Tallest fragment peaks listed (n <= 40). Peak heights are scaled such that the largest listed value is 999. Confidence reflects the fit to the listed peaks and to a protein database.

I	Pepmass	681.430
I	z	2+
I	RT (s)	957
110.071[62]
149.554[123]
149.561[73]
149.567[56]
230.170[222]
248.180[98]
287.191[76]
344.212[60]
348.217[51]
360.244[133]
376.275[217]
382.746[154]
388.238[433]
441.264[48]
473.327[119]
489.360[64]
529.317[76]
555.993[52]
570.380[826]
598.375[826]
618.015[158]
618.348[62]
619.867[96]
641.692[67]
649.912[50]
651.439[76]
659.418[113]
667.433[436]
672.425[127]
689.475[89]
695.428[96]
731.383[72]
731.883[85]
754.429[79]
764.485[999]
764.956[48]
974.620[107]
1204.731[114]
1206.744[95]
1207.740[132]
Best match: (+229.16)-GTPLPPPPK(+229.16)
Assignment confidence: 0.99
Formula: C59[13C]8H110N12[15N]2O15; Share of listed intensity explained: 69%; Cleavages seen: 7 of 8; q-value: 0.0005; Protein match: PDZ GRASP-type domain-containing protein (CTHT_0067440, G0SGT0); Organism: Chaetomium thermophilum
Peak labels: {"intact tag": 230.17, "b1+": 287.19, "a2+": 360.24, "y1+": 376.28, "y5++": 382.75, "b2+": 388.24, "y2+": 473.33, "y3+": 570.38, "b4+": 598.38, "y4+": 667.43, "p-H2O++": 672.43, "b5+": 695.43, "y5+": 764.49, "y7+": 974.62}

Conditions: The sample was sourced from Thermochaetoides thermophila. Recorded for this sample: strain: CGMCC 3.17990; material: mycelium; medium: CCM medium; time: 3 days growth; temperature: 30, 50 and 55 °C mixed in one TMT set; fraction: 16. The digestion used trypsin. Fragmentation by HCD; spectra measured on Q Exactive Plus.